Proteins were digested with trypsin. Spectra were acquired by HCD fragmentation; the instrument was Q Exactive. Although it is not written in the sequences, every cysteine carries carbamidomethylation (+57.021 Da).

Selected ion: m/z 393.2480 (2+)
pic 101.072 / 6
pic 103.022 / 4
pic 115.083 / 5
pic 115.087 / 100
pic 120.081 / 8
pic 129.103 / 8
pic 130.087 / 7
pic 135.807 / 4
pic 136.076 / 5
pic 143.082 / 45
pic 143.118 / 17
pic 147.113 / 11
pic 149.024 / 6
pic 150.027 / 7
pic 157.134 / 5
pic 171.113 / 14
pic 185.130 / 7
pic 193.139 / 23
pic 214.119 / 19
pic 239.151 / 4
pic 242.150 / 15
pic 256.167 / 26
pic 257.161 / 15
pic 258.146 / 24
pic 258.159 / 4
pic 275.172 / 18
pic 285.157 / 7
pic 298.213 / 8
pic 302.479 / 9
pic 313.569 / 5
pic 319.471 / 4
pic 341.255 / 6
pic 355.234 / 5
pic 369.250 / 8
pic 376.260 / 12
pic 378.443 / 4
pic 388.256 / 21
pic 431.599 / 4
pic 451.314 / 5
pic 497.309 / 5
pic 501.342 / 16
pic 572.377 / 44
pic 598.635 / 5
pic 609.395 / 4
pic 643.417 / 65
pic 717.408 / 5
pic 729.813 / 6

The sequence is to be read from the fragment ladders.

The precursor sits at m/z 393.2480 with charge 2+, so the neutral mass is 784.481 Da.

From a start of water plus a proton (19.018), the y ions read from the C-terminal end:
y1 147.113: +128.095 = K
y2 275.172: +128.059 = Q
y3 388.256: +113.084 = L/I
y4 501.342: +113.086 = L/I
y5 572.377: +71.035 = A
y6 643.417: +71.040 = A
What remains between the final y ion and the whole peptide (MH+)? 142.07 = maybe A + A

b ions, from the N-terminus, starting at a proton (1.007):
b? 143.082: +142.075 = maybe A + A
b? 214.119: +71.037 = A
b? 285.157: +71.038 = A

So far the sequence reads <142.075>AALLQK, with masses in place of the unread parts. Leu and Ile weigh the same, so both are written L.

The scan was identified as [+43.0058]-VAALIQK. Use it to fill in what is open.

The gap of 142.075 is [+43.0058]-V, calculated 142.074.
Its calculated mass is 784.481 Da, and the precursor gives 784.481.

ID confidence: highly likely, 85%
Interpreted peaks:
- 147.113: y1
- 275.172: y2
- 388.256: y3
- 501.342: y4
- 572.377: y5
- 643.417: y6
- 143.082: b1
- 214.119: b2
- 285.157: b3
- 129.103: y1-H2O
- 130.087: y1-NH3
- 258.146: y2-NH3
- 115.087: a1
- 257.161: a3
- 157.134: internal-AL-CO
- 185.130: internal-AL
- 242.150: internal-IQ
- 256.167: internal-AAL
- 298.213: internal-ALI
- 355.234: internal-LIQ
- 369.250: internal-AALI
- 101.072: imm(Q)